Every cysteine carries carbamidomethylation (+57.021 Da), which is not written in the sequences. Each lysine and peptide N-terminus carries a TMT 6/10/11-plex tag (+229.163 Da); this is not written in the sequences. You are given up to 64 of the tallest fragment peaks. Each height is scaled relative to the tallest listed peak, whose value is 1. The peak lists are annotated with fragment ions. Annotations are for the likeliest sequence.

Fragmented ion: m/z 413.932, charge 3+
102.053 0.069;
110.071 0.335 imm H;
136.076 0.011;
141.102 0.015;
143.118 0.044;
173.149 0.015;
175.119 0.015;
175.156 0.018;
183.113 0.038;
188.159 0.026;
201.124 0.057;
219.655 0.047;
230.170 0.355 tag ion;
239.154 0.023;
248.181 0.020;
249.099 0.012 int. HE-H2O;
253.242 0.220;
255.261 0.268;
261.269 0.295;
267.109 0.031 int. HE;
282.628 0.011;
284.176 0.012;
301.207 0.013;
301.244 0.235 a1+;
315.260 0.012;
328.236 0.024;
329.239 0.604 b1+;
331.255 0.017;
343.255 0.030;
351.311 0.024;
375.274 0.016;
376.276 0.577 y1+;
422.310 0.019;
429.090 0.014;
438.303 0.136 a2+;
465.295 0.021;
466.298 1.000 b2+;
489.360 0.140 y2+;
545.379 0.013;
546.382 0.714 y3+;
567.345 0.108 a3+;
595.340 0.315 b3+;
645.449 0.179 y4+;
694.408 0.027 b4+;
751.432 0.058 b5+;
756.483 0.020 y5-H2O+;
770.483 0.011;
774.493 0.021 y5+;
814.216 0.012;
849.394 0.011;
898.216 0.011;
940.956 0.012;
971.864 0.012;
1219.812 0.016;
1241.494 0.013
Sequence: VHEVGIK (almost certain)
Modifications: only the fixed ones | Chemical formula: C51[13C]8H100N12[15N]2O14 | Theoretical neutral mass: 1238.7753 Da | Explained intensity: 76% | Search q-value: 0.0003 | Precursor neutral mass: 1238.774 Da

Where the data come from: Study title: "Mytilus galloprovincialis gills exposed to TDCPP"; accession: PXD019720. Derived from Mytilus galloprovincialis. Mediterranean mussels were exposed for 7 and 28 days to seawater (control), an acetone solvent control, or 10 µg/L of the flame retardant TDCPP, and their gill proteomes were compared. Gill protein pools from the six treatments were labelled with TMT 6-plex, with one pool per treatment in each of three multiplexed experiments. Each experiment was split into eight high-pH reversed-phase fractions. Sample details: run type: fraction series; material: gills; mixed conditions: control, solvent control (acetone) and TDCPP 10 µg/L at 7 and 28 days; extract: high pH reversed-phase peptide fraction; fraction: fraction 5. Digested with trypsin. Instrument: LTQ Orbitrap Elite.